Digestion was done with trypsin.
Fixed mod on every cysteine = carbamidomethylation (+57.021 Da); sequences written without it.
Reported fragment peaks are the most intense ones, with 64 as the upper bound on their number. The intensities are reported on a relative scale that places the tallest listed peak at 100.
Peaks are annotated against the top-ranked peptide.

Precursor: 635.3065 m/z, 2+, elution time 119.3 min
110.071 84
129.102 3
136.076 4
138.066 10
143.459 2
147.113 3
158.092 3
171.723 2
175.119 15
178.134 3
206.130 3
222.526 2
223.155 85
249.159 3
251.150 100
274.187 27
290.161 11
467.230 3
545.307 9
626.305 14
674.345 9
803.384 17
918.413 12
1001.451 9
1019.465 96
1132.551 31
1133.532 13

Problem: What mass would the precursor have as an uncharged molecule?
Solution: Computed: 1268.598 Da. Method: (m/z − 1.00728) × 2.

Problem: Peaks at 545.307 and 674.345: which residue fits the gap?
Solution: The peaks are 129.038 apart, matching glutamate (E) with residue mass 129.043.

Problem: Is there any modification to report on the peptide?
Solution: Yes, record deamidation on N4.

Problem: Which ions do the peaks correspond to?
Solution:
175.12: y_1
274.19: y_2
545.31: y_5
674.35: y_6
803.38: y_7
918.41: y_8
1019.47: y_9
1132.55: y_10
251.15: b_2
467.23: b_4
158.09: y_1-NH3
1001.45: y_9-H2O
223.16: a_2
626.31: p-H2O^2+
110.07: immonium H

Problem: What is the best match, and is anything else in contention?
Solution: {"HLTN[Deamidated]EEAAEVR": "confident"}

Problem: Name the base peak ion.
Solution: mz=251.150; ion=b_2; description=the first 2 residues (HL), charge 1+